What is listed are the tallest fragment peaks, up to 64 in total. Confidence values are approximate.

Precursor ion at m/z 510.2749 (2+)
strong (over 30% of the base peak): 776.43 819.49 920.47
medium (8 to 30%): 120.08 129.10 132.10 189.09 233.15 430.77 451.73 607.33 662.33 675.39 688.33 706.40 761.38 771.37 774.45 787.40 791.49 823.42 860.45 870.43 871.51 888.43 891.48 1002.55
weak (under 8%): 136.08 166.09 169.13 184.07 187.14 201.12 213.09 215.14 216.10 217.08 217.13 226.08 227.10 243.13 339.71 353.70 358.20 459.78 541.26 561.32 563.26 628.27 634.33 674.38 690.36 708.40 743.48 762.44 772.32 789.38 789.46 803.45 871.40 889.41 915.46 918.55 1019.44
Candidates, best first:
1. VPDKEAFTL | 99%
Molecular formula: C47H74N10O15
Cleavages seen: 5 of 8
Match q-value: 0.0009
Protein's organism: Homo sapiens
Measured neutral mass: 1018.535 Da
Order not shown by the fragments: K4-F7
Peak labels:
  120.08 Imm-F
  132.10 y1+
  169.13 a2+
  215.14 y2-H2O+
  233.15 y2+
  451.73 y8-H2O++
  541.26 internal PDKEA
  688.33 internal PDKEAF
  708.40 y6+
  787.40 b7+
  823.42 y7+
  870.43 b8-H2O+
  920.47 y8+

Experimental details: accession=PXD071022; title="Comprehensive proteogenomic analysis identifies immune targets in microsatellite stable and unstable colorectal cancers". Organism of origin: Homo sapiens. HLA class I immunopeptidomics of primary colorectal tumours was combined with matched RNA-seq. The aim was to find tumour-associated and aberrantly expressed tumour-specific antigens, and to test whether microsatellite-stable tumours are antigen poor compared with microsatellite-unstable ones. Each tumour gave one immunoprecipitation, injected twice. Sample details: material: primary tumor tissue (large intestine); clinical group: colorectal adenocarcinoma; extract: HLA class I peptides (W6/32 immunoprecipitation). There was no protease digestion in this experiment. Instrument = Orbitrap Ascend.